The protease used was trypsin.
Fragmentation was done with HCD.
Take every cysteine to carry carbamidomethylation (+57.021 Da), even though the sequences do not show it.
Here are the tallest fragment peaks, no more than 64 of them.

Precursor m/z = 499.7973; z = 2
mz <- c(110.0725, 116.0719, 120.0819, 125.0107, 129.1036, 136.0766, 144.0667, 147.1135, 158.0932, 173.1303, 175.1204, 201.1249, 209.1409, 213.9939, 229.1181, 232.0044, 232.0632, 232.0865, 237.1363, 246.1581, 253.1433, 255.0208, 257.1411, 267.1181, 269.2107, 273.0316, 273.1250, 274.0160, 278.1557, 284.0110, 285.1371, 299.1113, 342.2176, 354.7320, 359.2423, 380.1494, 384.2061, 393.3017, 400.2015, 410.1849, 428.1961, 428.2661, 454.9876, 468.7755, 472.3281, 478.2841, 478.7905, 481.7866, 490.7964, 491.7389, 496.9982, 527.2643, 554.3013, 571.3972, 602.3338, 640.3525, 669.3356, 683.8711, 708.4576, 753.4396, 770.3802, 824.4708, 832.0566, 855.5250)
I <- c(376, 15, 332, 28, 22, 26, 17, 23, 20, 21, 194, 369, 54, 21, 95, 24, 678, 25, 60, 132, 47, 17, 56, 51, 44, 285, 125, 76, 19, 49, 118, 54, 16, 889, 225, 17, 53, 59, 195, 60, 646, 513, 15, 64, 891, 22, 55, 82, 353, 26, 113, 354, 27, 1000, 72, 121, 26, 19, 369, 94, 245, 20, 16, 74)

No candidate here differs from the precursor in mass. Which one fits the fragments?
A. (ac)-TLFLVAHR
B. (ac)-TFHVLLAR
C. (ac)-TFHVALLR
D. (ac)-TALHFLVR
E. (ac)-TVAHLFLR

Pick B, (ac)-TFHVLLAR.

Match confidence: very strong
What each peak is: immonium H at 110.0725, a1 at 116.0719, immonium F at 120.0819, b1 at 144.0667, y1-NH3 at 158.0932, y1 at 175.1204, HV-CO internal at 209.1409, HV internal at 237.1363, y2 at 246.1581, FH-CO internal at 257.1411, b2-H2O at 273.1250, FH internal at 285.1371, y3-NH3 at 342.2176, y6²⁺ at 354.7320, y3 at 359.2423, FHV internal at 384.2061, a3 at 400.2015, b3-H2O at 410.1849, b3 at 428.1961, y7²⁺ at 428.2661, y4 at 472.3281, parent-H2O²⁺ at 490.7964, b4 at 527.2643, y5 at 571.3972, b5 at 640.3525, y6 at 708.4576, b6 at 753.4396, b7 at 824.4708, y7 at 855.5250